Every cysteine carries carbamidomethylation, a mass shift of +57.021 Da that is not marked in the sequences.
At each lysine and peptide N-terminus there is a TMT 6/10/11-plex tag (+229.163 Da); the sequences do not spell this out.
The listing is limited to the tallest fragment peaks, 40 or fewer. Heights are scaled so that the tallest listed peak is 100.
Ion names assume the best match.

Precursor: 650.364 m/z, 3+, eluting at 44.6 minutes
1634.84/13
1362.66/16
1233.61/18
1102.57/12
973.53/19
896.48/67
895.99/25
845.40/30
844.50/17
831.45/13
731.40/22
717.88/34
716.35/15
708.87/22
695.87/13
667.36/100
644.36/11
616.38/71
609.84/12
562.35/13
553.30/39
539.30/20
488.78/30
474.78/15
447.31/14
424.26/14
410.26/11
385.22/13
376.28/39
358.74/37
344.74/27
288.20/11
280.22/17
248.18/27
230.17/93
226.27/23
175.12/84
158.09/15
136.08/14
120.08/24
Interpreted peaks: 175.12 -> y1, 288.20 -> y2, 616.38 -> y5, 731.40 -> y6, 973.53 -> y8, 1102.57 -> y9, 1233.61 -> y10, 1362.66 -> y11, 358.74 -> b2++, 424.26 -> b3++, 488.78 -> b4++, 553.30 -> b5++, 609.84 -> b6++, 667.36 -> b7++, 717.88 -> b8++, 831.45 -> b10++, 158.09 -> y1-NH3, 385.22 -> y3-NH3, 708.87 -> b8-H2O++, 644.36 -> prec-H2O+++, 230.17 -> cleaved tag
Peptide candidates: {"KEMEELDTLNIR": "confident, 99%"}
Calculated mass: 1948.0705 Da; Matched intensity: 62%; Residues whose order the peaks leave open: L9-N10

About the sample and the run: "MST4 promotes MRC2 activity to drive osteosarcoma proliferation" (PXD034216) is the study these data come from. The sample derives from Homo sapiens. Sample conditions: strain: SaOS-2; material: osteosarcoma cells; tmt mix: MST4 overexpression and empty vector control, three replicates each. Proteins were proteolysed with trypsin. Instrument = Orbitrap Fusion; fragmentation = HCD.